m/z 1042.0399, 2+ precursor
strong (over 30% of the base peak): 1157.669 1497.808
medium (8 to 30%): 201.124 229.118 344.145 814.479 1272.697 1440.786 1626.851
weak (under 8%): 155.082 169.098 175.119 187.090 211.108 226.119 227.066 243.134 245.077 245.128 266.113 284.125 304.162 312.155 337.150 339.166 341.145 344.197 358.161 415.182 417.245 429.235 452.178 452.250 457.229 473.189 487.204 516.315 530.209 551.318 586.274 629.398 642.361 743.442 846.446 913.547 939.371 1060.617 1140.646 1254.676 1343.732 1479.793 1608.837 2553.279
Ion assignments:
- 1157.67: y10
- 1497.81: y14
- 344.15: b3
- 1440.79: y13
- 814.48: y7
- 1272.70: y11
- 1626.85: y15
- 201.12: a2
- 229.12: b2
- 913.55: y8
- 175.12: y1
- 417.25: y3
- 429.24: a4
- 743.44: y6
- 358.16: EDI internal
- 341.15: GPAD internal
- 284.13: EGP internal
- 245.08: ED internal
- 1060.62: y9
- 516.32: y4
- 1608.84: y15-H2O
- 1343.73: y12
- 457.23: b4
- 243.13: IE internal
- 1140.65: y10-NH3
- 586.27: b5
- 304.16: y2
- 487.20: EDIE internal
- 245.13: PF internal
- 266.11: EGP-H2O internal
- 629.40: y5
- 344.20: PFV internal
- 642.36: PFVANL internal
- 1479.79: y14-H2O
- 415.18: DIEG internal
- 226.12: GPA internal
- 155.08: GP internal
- 211.11: b2-H2O
- 227.07: ED-H2O internal
- 169.10: PA internal
- 1254.68: y11-H2O
Proposed peptides:
1) VEDIEGPADPFVANLVLER	99%
PTMs: none
Monoisotopic mass: 2082.0633 Da
Precursor error: +0.9 ppm
Intensity explained: 93%
Cleavages seen: 17 of 18

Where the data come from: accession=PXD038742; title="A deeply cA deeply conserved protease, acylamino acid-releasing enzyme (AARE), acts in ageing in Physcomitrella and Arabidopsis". The digest was prepared with trypsin. Measured on Q Exactive.